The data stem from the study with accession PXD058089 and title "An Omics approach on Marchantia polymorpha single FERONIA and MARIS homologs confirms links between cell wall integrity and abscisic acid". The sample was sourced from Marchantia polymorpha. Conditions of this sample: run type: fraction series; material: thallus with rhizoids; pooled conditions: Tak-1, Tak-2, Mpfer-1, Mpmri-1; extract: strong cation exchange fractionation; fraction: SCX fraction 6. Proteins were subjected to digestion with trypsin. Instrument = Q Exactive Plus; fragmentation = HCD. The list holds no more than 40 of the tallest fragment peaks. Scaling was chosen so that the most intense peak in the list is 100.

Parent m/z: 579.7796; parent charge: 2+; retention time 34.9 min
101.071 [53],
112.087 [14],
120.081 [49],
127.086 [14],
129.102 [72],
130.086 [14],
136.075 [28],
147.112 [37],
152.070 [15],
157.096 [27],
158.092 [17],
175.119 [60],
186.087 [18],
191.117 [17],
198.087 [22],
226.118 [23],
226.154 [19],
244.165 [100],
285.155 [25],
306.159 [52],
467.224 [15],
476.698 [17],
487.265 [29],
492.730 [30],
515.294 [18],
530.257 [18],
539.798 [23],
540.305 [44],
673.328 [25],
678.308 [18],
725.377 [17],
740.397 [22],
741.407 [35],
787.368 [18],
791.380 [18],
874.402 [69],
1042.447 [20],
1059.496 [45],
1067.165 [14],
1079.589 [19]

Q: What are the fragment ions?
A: 101.071: immonium Q, 129.102: a2, 130.086: y1-NH3, 147.112: y1, 157.096: b2, 158.092: internal GQ-CO, 186.087: internal GQ, 226.154: y2-H2O, 244.165: y2, 285.155: b3, 487.265: y4, 492.730: y9-H2O²⁺, 673.328: y6, 787.368: y7, 874.402: y8, 1042.447: y10-NH3

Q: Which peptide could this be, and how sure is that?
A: {"VGQSNADGWPK": "confident, 99%"}

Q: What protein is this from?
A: E3 ubiquitin-protein ligase (AXG93_3483s1160, A0A176WBV9), residues 770 to 780; it is shared, with other genes numbering 1.

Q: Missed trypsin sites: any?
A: Missed cleavages: none.